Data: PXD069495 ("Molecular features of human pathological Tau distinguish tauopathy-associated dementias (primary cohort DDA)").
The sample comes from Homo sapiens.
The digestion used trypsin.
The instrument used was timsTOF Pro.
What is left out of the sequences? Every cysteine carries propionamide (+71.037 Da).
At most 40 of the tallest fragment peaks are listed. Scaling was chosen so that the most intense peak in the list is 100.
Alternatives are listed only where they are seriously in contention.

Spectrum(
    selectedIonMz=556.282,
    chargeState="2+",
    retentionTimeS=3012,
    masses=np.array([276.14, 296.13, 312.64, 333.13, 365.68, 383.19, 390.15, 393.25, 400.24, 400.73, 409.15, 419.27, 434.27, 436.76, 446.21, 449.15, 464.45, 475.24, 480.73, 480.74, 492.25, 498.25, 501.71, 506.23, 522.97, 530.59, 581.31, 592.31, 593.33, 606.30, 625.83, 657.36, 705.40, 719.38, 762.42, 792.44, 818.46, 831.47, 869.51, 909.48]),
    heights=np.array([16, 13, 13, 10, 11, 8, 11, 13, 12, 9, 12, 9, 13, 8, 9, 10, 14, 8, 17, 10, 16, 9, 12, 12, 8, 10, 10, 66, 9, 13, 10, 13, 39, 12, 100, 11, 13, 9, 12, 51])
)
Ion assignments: y5 592.31 | y6 705.40 | y7 762.42 | y8 909.48 | internal-GLCT 446.21
Proposed sequence: SDFGLCTGLK
Match probability: 80%
Competing matches: something else (20%)
Measured neutral mass: 1110.549 Da